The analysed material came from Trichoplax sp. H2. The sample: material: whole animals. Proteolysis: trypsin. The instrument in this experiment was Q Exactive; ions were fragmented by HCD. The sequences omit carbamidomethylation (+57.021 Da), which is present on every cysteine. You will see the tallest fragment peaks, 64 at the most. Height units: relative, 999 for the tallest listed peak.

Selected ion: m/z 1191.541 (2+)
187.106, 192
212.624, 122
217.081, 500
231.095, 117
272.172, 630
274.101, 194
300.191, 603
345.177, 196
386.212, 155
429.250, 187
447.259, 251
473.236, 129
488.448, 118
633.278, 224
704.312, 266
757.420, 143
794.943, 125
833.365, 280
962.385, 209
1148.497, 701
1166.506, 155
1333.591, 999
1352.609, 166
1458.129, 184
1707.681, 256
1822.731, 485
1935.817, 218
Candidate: SVIFLDDCVGQSVEEACSNPR (confidence 0.99)
Modified residues: only the fixed ones; Molecular formula: C98H156N28O37S2; Intensity explained: 72%; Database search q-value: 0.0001; From protein: Phosphoglycerate kinase (TRIADDRAFT_63295, B3RX85); Protein positions: 89-109; Residues whose order the peaks leave open: S1-V2, D7-V9, G10-Q11, S12-V13, C17-S18, P20-R21
Ion assignments:
187.106, 192 "b2"
212.624, 122 "?"
217.081, 500 "?"
231.095, 117 "?"
272.172, 630 "y2"
274.101, 194 "?"
300.191, 603 "b3"
345.177, 196 "?"
386.212, 155 "y3"
429.250, 187 "b4-H2O"
447.259, 251 "b4"
473.236, 129 "?"
488.448, 118 "?"
633.278, 224 "y5"
704.312, 266 "y6"
757.420, 143 "?"
794.943, 125 "?"
833.365, 280 "y7"
962.385, 209 "y8"
1148.497, 701 "y10"
1166.506, 155 "?"
1333.591, 999 "y12"
1352.609, 166 "?"
1458.129, 184 "?"
1707.681, 256 "y15"
1822.731, 485 "y16"
1935.817, 218 "y17"